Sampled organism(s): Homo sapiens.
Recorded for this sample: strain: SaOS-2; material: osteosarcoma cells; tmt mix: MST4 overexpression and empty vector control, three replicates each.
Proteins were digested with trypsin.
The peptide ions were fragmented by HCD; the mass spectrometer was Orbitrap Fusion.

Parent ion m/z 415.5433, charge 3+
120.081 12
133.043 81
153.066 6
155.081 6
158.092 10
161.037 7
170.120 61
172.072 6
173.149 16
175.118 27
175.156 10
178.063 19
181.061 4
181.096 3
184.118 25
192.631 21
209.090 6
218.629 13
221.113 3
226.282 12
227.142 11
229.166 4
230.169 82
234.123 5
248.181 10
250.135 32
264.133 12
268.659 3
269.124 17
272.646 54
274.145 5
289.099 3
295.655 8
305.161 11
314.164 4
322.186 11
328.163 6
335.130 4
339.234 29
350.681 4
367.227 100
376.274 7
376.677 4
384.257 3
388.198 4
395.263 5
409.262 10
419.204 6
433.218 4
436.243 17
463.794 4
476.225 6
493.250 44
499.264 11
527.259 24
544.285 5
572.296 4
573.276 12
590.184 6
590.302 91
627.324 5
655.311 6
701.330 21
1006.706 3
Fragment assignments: {"120.081": "Imm-F", "133.043": "Imm-C(cam)", "155.081": "int(PG)", "158.092": "y1-NH3", "172.072": "int(GN)", "175.118": "y1", "184.118": "b1^2", "230.169": "intact tag", "264.133": "b2^2", "269.124": "int(PGN)", "295.655": "y5^2", "305.161": "y2-NH3", "322.186": "y2", "328.163": "b3^2", "339.234": "a1", "367.227": "b1", "419.204": "y3-NH3", "476.225": "y4-NH3", "493.250": "y4", "499.264": "a2", "527.259": "b2", "573.276": "y5-NH3", "590.302": "y5", "627.324": "a3", "655.311": "b3", "701.330": "y6-NH3"}
Top candidate: [+229.1629]-HC[+57.0215]QPGNFR 99%
Chemical formula: C50[13C]4H82N17[15N]O14S
Monoisotopic mass: 1243.6083 Da
Bond coverage: 6 of 7
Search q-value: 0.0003
Neutral mass: 1243.608 Da
Order not shown by the fragments: G5-N6